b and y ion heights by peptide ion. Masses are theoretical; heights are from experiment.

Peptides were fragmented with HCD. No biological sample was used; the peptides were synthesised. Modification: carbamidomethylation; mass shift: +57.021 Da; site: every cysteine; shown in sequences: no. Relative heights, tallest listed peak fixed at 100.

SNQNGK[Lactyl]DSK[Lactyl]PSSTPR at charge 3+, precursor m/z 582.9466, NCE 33
175.119 | 11% y1; 202.082 | 19% b2; 272.172 | 14% y2; 322.672 | 25% y6++;
460.251 | 5% y4; 547.283 | 17% y5; 644.336 | 100% y6; 652.328 | 14% y11++;
709.350 | 17% y12++; 773.379 | 5% y13++; 903.380 | 8% b8; 1046.511 | 6% y9

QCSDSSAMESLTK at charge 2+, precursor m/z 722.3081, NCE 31
147.113 | 100% y1; 248.160 | 44% y2; 289.096 | 19% b2; 361.245 | 11% y3;
433.718 | 4% y8++; 448.277 | 30% y4; 577.319 | 26% y5; 658.279 | 7% y12++;
665.220 | 6% b6; 708.360 | 39% y6; 736.257 | 7% b7; 779.397 | 41% y7;
866.429 | 27% y8; 953.461 | 42% y9; 1068.488 | 10% y10; 1155.520 | 25% y11

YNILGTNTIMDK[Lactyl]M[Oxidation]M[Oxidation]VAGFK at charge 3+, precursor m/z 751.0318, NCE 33
147.113 | 25% y1; 261.158 | 2% y5++; 278.114 | 100% b2; 294.181 | 8% y2;
351.203 | 30% y3; 391.198 | 33% b3; 422.240 | 30% y4; 504.282 | 5% b4;
508.251 | 5% y8++; 521.308 | 10% y5; 561.303 | 2% b5; 565.765 | 3% y9++;
631.285 | 3% y10++; 668.344 | 10% y6; 687.827 | 2% y11++; 776.394 | 4% b7;
815.379 | 12% y7; 877.441 | 10% b8; 1015.495 | 6% y8; 1130.522 | 16% y9;
1261.562 | 23% y10; 1374.647 | 3% y11

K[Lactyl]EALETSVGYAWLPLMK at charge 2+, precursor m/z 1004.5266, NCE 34
147.113 | 17% y1; 278.153 | 27% y2; 330.166 | 52% b2; 391.237 | 8% y3;
401.203 | 82% b3; 488.290 | 100% y4; 514.287 | 7% b4; 601.374 | 17% y5;
787.453 | 5% y6; 858.491 | 10% y7; 1078.575 | 19% y9; 1264.676 | 6% y11

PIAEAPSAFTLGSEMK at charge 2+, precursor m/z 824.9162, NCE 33
147.113 | 15% y1; 211.144 | 52% b2; 278.153 | 10% y2; 282.181 | 33% b3;
411.224 | 34% b4; 482.261 | 17% b5; 494.228 | 4% y4; 551.249 | 20% y5;
584.289 | 6% y11++; 664.333 | 16% y6; 765.381 | 23% y7; 912.450 | 10% y8;
983.487 | 10% y9; 1070.519 | 6% y10; 1167.571 | 100% y11; 1238.609 | 29% y12;
1367.651 | 13% y13; 1438.688 | 38% y14

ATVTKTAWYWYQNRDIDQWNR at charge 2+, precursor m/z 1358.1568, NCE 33
175.119 | 56% y1; 501.303 | 80% b5; 602.351 | 49% b6; 673.388 | 100% b7

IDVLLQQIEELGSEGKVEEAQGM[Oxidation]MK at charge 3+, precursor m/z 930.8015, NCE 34
147.113 | 100% y1; 229.118 | 58% b2; 278.153 | 8% y2; 328.187 | 85% b3;
441.271 | 21% b4; 482.210 | 8% y4; 681.306 | 12% y6; 682.413 | 31% b6;
748.840 | 11% y14++; 810.348 | 11% y7; 810.472 | 10% b7; 939.391 | 19% y8;
1038.459 | 25% y9; 1223.576 | 13% y11